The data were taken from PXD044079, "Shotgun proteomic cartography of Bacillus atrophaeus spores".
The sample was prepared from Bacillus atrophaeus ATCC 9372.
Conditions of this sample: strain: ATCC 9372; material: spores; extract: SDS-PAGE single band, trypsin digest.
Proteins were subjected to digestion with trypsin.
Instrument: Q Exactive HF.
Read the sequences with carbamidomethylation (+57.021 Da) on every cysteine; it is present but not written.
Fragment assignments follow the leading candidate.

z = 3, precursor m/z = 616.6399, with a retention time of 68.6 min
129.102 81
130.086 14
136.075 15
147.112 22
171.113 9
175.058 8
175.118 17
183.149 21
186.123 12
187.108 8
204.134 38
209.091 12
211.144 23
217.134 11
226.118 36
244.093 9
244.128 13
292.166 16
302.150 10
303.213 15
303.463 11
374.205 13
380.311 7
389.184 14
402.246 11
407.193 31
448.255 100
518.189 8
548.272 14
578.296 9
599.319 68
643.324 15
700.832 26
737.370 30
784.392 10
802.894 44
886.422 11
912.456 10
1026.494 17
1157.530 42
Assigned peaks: 147.112 y1 +K; 204.134 y2 +G; 448.255 y4 +PF; 737.370 y13++; 802.894 y14++ +M; 578.296 y15+++ +K; 244.128 b2 +DK; 643.324 b11++; 700.832 b12++ +D; 129.102 y1-H2O; 130.086 y1-NH3; 186.123 y2-H2O; 187.108 y2-NH3; 226.118 b2-H2O; 302.150 int(PFG)
Peptide call: DKMNQLRDNGIDPFGK
Reliability: probable, 90%
Precursor error: -0.9 ppm
Backbone bonds with an ion: 7 of 15
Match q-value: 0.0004
Taxon: Bacillus atrophaeus
Measured neutral mass: 1846.898 Da
Stretches of unproven order: N4-I11, P13-F14